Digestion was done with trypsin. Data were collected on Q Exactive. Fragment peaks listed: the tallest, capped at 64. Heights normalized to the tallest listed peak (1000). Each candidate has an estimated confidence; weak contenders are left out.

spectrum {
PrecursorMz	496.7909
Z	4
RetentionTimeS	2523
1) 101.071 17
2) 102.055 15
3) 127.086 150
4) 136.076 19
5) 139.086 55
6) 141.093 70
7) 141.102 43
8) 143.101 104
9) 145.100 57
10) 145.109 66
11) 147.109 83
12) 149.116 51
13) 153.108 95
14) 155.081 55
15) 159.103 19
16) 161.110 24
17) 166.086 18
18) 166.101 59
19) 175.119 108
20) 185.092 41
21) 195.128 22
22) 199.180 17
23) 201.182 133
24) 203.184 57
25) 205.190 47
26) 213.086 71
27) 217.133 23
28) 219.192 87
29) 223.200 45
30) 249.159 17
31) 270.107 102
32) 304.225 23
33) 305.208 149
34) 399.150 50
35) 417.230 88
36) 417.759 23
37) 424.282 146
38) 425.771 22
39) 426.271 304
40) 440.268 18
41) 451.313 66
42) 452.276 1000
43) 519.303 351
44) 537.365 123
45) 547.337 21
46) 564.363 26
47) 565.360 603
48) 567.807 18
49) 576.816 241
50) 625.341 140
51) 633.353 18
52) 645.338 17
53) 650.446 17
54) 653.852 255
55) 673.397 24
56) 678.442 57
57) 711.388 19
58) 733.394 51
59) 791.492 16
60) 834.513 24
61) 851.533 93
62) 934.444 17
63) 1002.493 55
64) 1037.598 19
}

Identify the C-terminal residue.
Arginine, R.

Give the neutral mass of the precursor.
The neutral mass is 1983.134 Da, from (m/z − 1.00728) × 4.

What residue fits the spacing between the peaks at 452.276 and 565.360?
Observed 113.084, residue mass 113.084, matched to leucine or isoleucine (L/I).

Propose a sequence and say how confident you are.
(itraq8)-FLIGPDGEPFK(itraq8)R - 0.99

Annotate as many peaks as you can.
175.119 (y1 +R), 851.533 (y4 +PFK(itraq8)), 426.271 (y4^2), 1037.598 (y6 +GE), 519.303 (y6^2), 576.816 (y7^2 +D), 625.341 (y8^2 +P), 417.230 (y8^3), 653.852 (y9^2 +G), 452.276 (b1 +(itraq8)-F), 565.360 (b2 +L), 678.442 (b3 +I), 834.513 (y4-NH3), 417.759 (y4-NH3^2), 567.807 (y7-H2O^2), 645.338 (y9-NH3^2), 424.282 (a1), 537.365 (a2), 650.446 (a3), 127.086 (int GP-CO), 155.081 (int GP), 185.092 (int PD-CO), 213.086 (int PD), 270.107 (int GPD), 399.150 (int PDGE), 102.055 (immonium E)